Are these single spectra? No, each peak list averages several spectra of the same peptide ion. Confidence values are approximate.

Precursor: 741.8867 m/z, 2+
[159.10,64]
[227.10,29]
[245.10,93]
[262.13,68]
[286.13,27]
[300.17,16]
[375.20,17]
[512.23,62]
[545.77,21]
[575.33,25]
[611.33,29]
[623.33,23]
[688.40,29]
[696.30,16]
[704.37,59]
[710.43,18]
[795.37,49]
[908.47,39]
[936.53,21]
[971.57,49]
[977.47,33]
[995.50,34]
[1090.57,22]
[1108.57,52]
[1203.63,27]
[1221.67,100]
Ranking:
1. PGMPEPSVLSLLWG: 99%
Monoisotopic mass: 1481.7588 Da | Order not shown by the fragments: P1-M3, P4-E5, P6-S7, W13-G14
Annotated peaks:
ion	m/z
b3	286.13
y3	375.20
b5	512.23
y5	575.33
y6	688.40
b7	696.30
b8	795.37
b9	908.47
y9	971.57
b10-18	977.47
b10	995.50
b11-18	1090.57
b11	1108.57
b12-18	1203.63
b12	1221.67

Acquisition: Species: Rattus norvegicus. Peptide fragmentation: CID.